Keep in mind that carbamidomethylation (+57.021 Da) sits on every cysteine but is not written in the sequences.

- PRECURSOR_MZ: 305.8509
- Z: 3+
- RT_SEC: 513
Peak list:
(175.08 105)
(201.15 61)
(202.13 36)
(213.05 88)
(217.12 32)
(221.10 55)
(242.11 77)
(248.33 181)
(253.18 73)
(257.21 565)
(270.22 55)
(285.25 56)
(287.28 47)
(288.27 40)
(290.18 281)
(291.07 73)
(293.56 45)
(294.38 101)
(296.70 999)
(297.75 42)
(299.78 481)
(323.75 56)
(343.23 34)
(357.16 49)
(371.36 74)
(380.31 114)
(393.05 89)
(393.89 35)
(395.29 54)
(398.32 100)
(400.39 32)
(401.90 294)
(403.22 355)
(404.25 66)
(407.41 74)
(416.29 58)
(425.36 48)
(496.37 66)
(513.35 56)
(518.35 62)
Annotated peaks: y(1) +R at 175.08 | y(2) +D at 290.18 | y(3) +L at 403.22 | y(4) +D at 518.35 | y(5) 2+ +K at 323.75 | y(6) 2+ +R at 401.90 | b(2) +IR at 270.22 | b(3) +K at 398.32 | b(4) +D at 513.35 | b(4) 2+ at 257.21 | b(2)-NH3 at 253.18 | b(3)-H2O at 380.31 | b(4)-H2O 2+ at 248.33 | precursor-H2O 3+ at 299.78 | y(3) 13C at 404.25
Top hit: IRKDLDR - high, 99%
Elemental formula: C38H70N14O12; Calculated monoisotopic mass: 914.5298 Da; Mass error: +1.2 ppm; Intensity explained: 55%; Cleavages seen: 6 of 6; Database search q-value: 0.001; From protein: Aspartate-semialdehyde dehydrogenase (asd, Q04797)

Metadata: organism=Bacillus subtilis subsp. subtilis str. 168. Conditions of this sample: strain: 168 trp+; material: cells (intracellular proteins); extract: Arg-C digest; method: LTQ Orbitrap Elite, CID. Fragmentation type: CID. The fragment scans are low resolution (about ±0.5 m/z).